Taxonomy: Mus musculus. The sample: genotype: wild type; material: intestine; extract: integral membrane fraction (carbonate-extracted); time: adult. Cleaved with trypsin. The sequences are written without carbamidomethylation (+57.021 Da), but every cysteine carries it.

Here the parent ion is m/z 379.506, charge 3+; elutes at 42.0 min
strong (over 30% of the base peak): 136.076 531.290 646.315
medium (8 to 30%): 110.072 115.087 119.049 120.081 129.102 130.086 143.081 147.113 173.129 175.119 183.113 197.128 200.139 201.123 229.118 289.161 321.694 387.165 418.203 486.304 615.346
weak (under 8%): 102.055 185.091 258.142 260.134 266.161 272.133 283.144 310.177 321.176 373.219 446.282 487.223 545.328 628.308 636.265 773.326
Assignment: YSLHENMDK
Chance of being right: 99%
Modified residues: none | Explained intensity: 29% | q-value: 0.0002 | Protein match: Monoacylglycerol lipase ABHD6 (Abhd6, Q8R2Y0) | Location: 257-265 | Species: Mus musculus | Measured neutral mass: 1135.496 Da | Residues the ladder does not order: S2-L3, E5-D8
Fragment assignments: 102.055: imm. E, 110.072: imm. H, 129.102: y1-H2O, 130.086: y1-NH3, 136.076: imm. Y, 147.113: y1, 387.165: y6^2+, 487.223: y8^2+, 636.265: y5, 773.326: y6